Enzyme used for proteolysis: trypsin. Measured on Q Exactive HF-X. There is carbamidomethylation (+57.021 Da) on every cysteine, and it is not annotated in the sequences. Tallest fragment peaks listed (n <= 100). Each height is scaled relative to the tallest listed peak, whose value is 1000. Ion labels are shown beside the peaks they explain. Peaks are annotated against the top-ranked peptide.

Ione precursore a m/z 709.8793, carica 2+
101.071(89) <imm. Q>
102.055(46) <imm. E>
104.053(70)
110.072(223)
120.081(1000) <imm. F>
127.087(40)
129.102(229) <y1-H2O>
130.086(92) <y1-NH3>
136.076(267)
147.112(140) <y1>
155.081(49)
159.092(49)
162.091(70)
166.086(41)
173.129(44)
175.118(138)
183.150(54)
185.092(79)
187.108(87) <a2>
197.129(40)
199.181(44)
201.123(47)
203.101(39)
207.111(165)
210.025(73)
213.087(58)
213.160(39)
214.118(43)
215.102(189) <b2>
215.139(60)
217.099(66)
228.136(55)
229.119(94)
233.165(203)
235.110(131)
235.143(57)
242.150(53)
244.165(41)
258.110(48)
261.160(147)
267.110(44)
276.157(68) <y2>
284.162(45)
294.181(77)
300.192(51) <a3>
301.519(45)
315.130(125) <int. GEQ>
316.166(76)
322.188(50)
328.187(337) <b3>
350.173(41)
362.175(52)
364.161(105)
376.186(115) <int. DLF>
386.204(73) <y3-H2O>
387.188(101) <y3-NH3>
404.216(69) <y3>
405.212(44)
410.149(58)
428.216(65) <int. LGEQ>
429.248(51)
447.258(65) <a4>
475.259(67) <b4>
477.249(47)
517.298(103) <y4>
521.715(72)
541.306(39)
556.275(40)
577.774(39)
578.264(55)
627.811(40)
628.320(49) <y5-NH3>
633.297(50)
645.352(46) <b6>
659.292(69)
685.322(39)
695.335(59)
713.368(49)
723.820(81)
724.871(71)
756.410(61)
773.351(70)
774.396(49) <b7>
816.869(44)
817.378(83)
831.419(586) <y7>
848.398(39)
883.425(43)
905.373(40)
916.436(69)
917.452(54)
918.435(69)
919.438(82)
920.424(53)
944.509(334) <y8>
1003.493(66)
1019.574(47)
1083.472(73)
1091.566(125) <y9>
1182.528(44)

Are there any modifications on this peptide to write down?
Modifications to report: none.

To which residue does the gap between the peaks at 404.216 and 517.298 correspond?
Observed 113.082, residue mass 113.084, matched to leucine or isoleucine (L/I).

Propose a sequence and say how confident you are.
VDLFLGEQLQEK
How sure: almost certain

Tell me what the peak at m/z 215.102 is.
That's b2 at m/z 215.102, in other words the first 2 residues (VD), charge 1+.

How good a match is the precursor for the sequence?
Compared with the calculated m/z (709.8799), the error amounts to -0.9 ppm.